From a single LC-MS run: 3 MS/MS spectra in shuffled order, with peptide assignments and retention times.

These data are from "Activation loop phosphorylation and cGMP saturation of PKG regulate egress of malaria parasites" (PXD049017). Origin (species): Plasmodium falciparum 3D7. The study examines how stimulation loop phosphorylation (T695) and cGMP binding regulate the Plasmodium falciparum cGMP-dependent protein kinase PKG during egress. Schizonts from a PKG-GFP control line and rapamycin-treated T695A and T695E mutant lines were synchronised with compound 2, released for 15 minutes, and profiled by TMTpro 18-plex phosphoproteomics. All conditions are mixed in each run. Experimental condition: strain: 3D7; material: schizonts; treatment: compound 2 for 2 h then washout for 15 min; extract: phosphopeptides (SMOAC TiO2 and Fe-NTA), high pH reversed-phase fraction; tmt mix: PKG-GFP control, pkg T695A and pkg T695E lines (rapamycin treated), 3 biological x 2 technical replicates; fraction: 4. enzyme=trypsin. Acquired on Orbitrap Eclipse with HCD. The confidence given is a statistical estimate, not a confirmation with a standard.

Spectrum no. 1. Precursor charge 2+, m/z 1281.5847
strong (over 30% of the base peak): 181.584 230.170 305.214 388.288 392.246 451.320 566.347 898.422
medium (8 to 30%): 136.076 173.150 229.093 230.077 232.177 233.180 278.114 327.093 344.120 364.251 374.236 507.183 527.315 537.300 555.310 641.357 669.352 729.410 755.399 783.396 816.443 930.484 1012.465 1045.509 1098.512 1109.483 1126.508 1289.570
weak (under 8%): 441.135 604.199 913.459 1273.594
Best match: [TMTpro]-SYNNDNNYNNDNSYDK[TMTpro]
Estimated probability: 99%
Fragment matches:
451.320	y1
392.246	b1
305.214	cleaved tag
898.422	b5
566.347	y2
669.352	b3
930.484	y5
527.315	a2
555.310	b2
1012.465	b6
816.443	y4
1126.508	b7
364.251	a1
783.396	b4
136.076	immonium Y
729.410	y3
229.093	int. NN
641.357	a3
278.114	int. YN
230.077	int. ND
755.399	a4
344.120	int. NND
1289.570	b8
1045.509	y6
507.183	int. YNND
537.300	b2-H2O
1109.483	b7-NH3
1098.512	a7
913.459	y5-NH3
1273.594	y8
Elution time: 45.4 minutes

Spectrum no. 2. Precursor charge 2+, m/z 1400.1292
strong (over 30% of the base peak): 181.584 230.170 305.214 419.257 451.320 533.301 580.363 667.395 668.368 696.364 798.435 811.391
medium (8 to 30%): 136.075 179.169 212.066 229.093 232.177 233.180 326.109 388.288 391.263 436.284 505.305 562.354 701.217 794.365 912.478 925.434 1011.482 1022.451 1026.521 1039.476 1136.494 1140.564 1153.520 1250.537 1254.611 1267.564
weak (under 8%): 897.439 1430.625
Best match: [TMTpro]-NNYDNNNNYDNNNNMSEK[TMTpro]
Estimated probability: 99%
Fragment matches:
451.320	y1
811.391	b4
667.395	y3
419.257	b1
533.301	b2
305.214	cleaved tag
580.363	y2
696.364	b3
668.368	a3
798.435	y4
925.434	b5
505.305	a2
229.093	int. NN
1039.476	b6
912.478	y5
1153.520	b7
1026.521	y6
1267.564	b8
391.263	a1
1250.537	b8-NH3
1022.451	b6-NH3
794.365	b4-NH3
1136.494	b7-NH3
1140.564	y7
136.075	immonium Y
562.354	y2-H2O
1254.611	y8
1011.482	a6
897.439	a5
1430.625	b9
Elution time: 43.4 minutes

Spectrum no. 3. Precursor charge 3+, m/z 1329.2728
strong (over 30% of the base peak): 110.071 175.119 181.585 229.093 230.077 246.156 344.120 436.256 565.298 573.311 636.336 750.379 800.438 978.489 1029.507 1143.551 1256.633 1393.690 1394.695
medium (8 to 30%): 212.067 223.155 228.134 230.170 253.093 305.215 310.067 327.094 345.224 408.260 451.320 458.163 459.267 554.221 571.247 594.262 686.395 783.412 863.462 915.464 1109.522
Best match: [TMTpro]-MEANLDMNNDNINNDNINNDHLNNDNINNVAR
Estimated probability: 99%
Fragment matches:
800.438	y7
175.119	y1
978.489	b6
750.379	b4
436.256	b1
1143.551	y10
565.298	b2
110.071	immonium H
344.120	int. NND
573.311	y5
636.336	b3
229.093	int. NN
1256.633	y11
230.077	int. ND
246.156	y2
1394.695	y12 13C
1393.690	y12
1029.507	y9
408.260	a1
305.215	cleaved tag
228.134	int. NL
863.462	b5
459.267	y4
686.395	y6
253.093	int. DH
345.224	y3
1109.522	b7
915.464	y8
458.163	int. NNDN
783.412	y7-NH3
Elution time: 78.0 minutes